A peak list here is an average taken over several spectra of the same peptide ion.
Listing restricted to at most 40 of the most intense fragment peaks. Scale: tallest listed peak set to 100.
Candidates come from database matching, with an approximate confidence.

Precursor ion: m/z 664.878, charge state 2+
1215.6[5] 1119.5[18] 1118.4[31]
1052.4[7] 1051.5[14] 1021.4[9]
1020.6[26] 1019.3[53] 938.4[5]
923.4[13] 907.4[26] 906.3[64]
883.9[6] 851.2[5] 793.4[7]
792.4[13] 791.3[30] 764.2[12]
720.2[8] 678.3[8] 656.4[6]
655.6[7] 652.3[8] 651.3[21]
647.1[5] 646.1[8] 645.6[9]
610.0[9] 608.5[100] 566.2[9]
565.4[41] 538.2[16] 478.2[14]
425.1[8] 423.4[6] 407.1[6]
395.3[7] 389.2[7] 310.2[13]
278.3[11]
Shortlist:
  LPVLDLISAEMK (confidence 99%)
Modifications: none | Molecular formula: C60H105N13O18S | Share of listed intensity explained: 80% | Protein: Acetyl esterase (aes, P23872) | Position in protein: 7-18 | Species: Escherichia coli
Marked peaks: 278.3 [y2], 407.1 [y3], 478.2 [y4], 565.4 [y5], 678.3 [y6], 791.3 [y7], 906.3 [y8], 1019.3 [y9], 1118.4 [y10], 1215.6 [y11], 608.5 [y11++], 310.2 [b3], 423.4 [b4], 538.2 [b5], 651.3 [b6], 764.2 [b7], 851.2 [b8], 1051.5 [b10], 389.2 [y3-H2O], 395.3 [a4], 652.3 [b6 isotope], 792.4 [y7 isotope], 907.4 [y8 isotope], 1052.4 [b10 isotope], 1119.5 [y10 isotope]

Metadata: The sample material stems from Escherichia coli. Note that fragmentation was by CID. Fragment masses are of low resolution, good to about 0.5 m/z.